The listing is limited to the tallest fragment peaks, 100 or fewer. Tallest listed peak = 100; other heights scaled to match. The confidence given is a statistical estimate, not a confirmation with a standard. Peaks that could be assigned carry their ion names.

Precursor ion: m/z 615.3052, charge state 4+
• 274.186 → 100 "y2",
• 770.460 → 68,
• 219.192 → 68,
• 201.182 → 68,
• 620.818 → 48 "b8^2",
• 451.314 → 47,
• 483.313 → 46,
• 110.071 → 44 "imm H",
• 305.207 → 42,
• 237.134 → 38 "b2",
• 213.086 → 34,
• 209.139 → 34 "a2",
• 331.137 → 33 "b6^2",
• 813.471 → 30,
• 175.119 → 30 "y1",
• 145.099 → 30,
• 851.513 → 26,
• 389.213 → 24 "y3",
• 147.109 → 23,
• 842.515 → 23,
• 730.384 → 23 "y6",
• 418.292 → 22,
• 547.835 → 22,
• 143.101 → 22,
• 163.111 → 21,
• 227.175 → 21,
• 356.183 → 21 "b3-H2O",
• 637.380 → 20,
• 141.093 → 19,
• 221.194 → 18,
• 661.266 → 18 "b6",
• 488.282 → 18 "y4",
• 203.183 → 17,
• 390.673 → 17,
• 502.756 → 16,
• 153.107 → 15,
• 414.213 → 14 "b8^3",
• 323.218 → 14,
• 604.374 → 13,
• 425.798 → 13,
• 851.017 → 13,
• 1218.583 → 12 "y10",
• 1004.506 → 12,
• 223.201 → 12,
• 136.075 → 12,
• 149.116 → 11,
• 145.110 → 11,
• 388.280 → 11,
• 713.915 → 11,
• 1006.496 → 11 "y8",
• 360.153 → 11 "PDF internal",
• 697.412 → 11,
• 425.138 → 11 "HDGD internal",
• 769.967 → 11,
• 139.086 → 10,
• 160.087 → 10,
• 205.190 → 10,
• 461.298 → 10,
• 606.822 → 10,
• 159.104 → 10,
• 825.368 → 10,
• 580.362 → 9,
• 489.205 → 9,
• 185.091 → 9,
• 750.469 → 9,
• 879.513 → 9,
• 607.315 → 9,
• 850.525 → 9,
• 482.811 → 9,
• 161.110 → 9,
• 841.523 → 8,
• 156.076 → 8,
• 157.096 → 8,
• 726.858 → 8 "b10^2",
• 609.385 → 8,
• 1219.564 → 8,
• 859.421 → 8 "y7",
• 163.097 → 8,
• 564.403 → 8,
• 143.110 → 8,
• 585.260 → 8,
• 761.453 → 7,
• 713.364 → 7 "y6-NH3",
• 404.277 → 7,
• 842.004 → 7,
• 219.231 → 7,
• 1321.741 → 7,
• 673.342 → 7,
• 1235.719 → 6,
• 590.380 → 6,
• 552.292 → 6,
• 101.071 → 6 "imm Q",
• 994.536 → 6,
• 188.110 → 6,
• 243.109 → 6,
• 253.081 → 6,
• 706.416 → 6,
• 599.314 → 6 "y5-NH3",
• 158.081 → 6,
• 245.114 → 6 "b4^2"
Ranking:
#1 HVHDGDFK(itraq8)PDFENQVDVR (confident)
Mods: an iTRAQ 8-plex tag on K8; Mass error: -2.6 ppm; Matched intensity: 31%; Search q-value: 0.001; Source protein: Putative basement membrane-specific heparan sulfate proteoglycan core protein-like (C7M84_024879, A0A423TZT5); Measured neutral mass: 2457.192 Da; Order not shown by the fragments: H1-V2, H3-D4, G5-D6, F7-K8, P9-D10, N13-Q14

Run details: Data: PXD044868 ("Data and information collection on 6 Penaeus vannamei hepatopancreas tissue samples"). Sample organism: Penaeus vannamei. Recorded for this sample: material: hepatopancreas; treatment: white spot syndrome virus infection; time: 12 h post infection. For digestion, trypsin was used. Data acquired on Q Exactive HF.